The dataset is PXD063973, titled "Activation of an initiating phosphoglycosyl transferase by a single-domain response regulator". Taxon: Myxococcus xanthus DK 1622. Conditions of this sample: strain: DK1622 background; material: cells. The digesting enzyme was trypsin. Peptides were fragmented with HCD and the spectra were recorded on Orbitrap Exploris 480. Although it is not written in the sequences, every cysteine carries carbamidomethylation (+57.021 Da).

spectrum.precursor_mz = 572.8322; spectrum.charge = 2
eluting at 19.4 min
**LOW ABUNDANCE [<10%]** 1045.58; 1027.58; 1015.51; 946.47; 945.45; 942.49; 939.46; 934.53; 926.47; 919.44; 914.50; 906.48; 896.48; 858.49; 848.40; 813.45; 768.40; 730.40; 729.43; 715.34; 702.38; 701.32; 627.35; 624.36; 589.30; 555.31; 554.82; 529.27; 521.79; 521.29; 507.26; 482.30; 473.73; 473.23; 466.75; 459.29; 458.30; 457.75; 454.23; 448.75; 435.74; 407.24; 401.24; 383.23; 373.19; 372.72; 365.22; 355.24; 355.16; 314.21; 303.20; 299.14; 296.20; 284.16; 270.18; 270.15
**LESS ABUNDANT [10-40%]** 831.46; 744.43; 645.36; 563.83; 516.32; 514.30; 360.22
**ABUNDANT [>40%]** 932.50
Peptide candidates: {"VLTSVEGVGGVK": "99%"}
Modifications: none
Monoisotopic mass: 1143.6499 Da
Precursor mass error: -0.1 ppm
Share of listed intensity explained: 76%
Bond coverage: 9 of 11
Protein: R3H domain-containing protein (MXAN_7508, Q1CVG2)
Protein positions: 236-247
Observed mass: 1143.650 Da
Stretches of unproven order: G10-K12
Fragment assignments: y3 at 303.20 | y4 at 360.22 | y5 at 459.29 | y6 at 516.32 | y7 at 645.36 | y8 at 744.43 | y8 2+ at 372.72 | y9 at 831.46 | y10 at 932.50 | y10 2+ at 466.75 | y11 at 1045.58 | b3 at 314.21 | b4 at 401.24 | y7-H2O at 627.35 | y9-H2O at 813.45 | y10-H2O at 914.50 | y10-H2O 2+ at 457.75 | y11-H2O at 1027.58 | y11-H2O 2+ at 514.30 | b3-H2O at 296.20 | b4-H2O at 383.23 | b5-H2O at 482.30 | precursor-H2O 2+ at 563.83